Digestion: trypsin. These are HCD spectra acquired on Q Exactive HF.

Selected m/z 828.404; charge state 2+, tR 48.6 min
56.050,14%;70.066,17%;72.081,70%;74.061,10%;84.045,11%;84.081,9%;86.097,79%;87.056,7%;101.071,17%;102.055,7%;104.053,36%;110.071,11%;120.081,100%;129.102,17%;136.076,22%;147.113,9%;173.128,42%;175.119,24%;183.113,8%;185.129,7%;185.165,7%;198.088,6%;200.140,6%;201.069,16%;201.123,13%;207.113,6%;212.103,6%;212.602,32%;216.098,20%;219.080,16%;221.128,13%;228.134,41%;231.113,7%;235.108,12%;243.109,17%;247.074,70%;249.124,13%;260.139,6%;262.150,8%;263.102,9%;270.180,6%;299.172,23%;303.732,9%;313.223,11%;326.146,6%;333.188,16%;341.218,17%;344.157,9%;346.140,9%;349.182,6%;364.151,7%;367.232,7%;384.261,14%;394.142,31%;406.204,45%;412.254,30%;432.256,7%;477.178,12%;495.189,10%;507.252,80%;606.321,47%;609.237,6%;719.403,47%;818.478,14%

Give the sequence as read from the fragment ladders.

Charge 2+ and m/z 828.404 put the neutral mass of the precursor at 1654.793 Da.

The y series goes from the C-terminus, and its starting value is water plus a proton (19.018):
y1 175.119: +156.101 = R
y2 262.150: +87.031 = S
y3 349.182: +87.032 = S
y4 406.204: +57.022 = G
y5 507.252: +101.048 = T
y6 606.321: +99.069 = V
y7 719.403: +113.082 = L/I
y8 818.478: +99.075 = V
From the last y ion to the intact peptide (MH+): 837.32 = a stretch that the mass alone does not identify

The b-ion series, read from the N-terminus, with a start of 1.007 (one proton):
b2 247.074: +246.067 = a mass that would fit D + M
b3 394.142: +147.068 = F
b4 495.189: +101.047 = T
b5 609.237: +114.048 = N

Given the precursor mass, the b ion at 609.237 and the y ion at 818.478 break bonds that are 229.09 apart: a mass that would fit Q + T

Partial sequence: <gap 246.067>FTN<gap 229.09>VLVTGSSR. Read L as L or I.

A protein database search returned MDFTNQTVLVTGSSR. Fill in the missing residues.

Gap 246.067 -> MD (246.067)
Gap 229.09 -> QT (229.106)
The peptide's calculated mass is 1654.798 Da.

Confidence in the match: 99%
Peak assignments: 72.081 [imm. V], 74.061 [imm. T], 84.045 [imm. Q-NH3], 86.097 [imm. L/I], 87.056 [imm. N], 101.071 [imm. Q], 104.053 [imm. M], 120.081 [imm. F], 173.128 [int. TV-CO], 175.119 [y1], 183.113 [int. TV-H2O], 198.088 [int. TN-H2O], 201.123 [int. TV], 216.098 [int. TN], 219.080 [a2], 221.128 [int. FT-CO], 231.113 [int. FT-H2O], 235.108 [int. DF-CO], 243.109 [int. NQ], 247.074 [b2], 249.124 [int. FT], 262.150 [y2], 263.102 [int. DF], 326.146 [int. TNQ-H2O], 344.157 [int. TNQ], 346.140 [int. DFT-H2O], 349.182 [y3], 364.151 [int. DFT], 394.142 [b3], 406.204 [y4], 477.178 [b4-H2O], 495.189 [b4], 507.252 [y5], 606.321 [y6], 609.237 [b5], 719.403 [y7], 818.478 [y8]